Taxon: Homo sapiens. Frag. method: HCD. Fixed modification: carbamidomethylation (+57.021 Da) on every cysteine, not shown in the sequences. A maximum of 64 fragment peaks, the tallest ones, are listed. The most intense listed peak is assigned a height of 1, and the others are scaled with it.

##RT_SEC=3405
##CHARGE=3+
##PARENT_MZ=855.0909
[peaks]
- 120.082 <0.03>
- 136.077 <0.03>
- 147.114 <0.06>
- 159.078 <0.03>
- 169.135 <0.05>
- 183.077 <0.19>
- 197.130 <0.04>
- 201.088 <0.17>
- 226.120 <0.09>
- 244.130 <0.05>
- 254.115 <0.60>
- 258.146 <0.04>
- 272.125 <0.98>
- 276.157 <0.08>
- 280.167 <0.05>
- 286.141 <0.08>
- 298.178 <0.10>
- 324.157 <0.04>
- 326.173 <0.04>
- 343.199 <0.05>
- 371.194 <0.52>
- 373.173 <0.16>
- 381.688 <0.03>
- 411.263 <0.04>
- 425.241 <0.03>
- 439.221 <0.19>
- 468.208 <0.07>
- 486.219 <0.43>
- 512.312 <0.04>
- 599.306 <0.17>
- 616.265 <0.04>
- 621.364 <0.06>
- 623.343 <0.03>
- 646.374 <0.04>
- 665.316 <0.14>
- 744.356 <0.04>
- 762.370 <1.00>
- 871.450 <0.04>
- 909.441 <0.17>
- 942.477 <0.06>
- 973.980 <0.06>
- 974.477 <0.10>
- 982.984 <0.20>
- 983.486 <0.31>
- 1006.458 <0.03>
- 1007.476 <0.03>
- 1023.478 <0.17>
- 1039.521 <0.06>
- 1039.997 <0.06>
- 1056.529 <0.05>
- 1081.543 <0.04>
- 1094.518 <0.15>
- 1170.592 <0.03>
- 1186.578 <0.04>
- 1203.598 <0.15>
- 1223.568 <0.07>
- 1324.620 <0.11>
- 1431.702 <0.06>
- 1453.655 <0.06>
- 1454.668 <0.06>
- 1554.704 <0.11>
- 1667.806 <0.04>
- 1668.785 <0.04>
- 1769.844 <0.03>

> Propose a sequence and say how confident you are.
1) [Acetyl]-ASAVDLPVTLTETEANFPPEYEK, 99%

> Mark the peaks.
147.114 -> y1, 276.157 -> y2, 439.221 -> y3, 665.316 -> y5, 762.370 -> y6, 381.688 -> y6^2, 909.441 -> y7, 1023.478 -> y8, 1094.518 -> y9, 1223.568 -> y10, 1324.620 -> y11, 1453.655 -> y12, 1554.704 -> y13, 982.984 -> y17^2, 1039.521 -> y18^2, 201.088 -> b2, 272.125 -> b3, 371.194 -> b4, 486.219 -> b5, 599.306 -> b6, 258.146 -> y2-H2O, 324.157 -> y5-H2O^2, 744.356 -> y6-H2O, 373.173 -> y6-NH3^2, 1006.458 -> y8-NH3, 973.980 -> y17-H2O^2, 974.477 -> y17-NH3^2, 183.077 -> b2-H2O, 254.115 -> b3-H2O, 468.208 -> b5-H2O, 244.130 -> a3, 343.199 -> a4, 159.078 -> internal SA, 169.135 -> internal PV-CO, 197.130 -> internal PV, 280.167 -> internal PVT-H2O, 286.141 -> internal AVD, 298.178 -> internal PVT, 326.173 -> internal DLP, 411.263 -> internal LPVT, 425.241 -> internal VDLP, 512.312 -> internal PVTLT, 616.265 -> internal PPEYE, 120.082 -> imm. F, 136.077 -> imm. Y, 983.486 -> y17^2 13C, 1454.668 -> y12 13C

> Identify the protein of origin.
Pre-mRNA-processing factor 39 (PRPF39, Q86UA1), residues 61 to 83.

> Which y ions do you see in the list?
y1, y2, y3, y5, y6, y7, y8, y9, y10, y11, y12, y13, y17 and y18.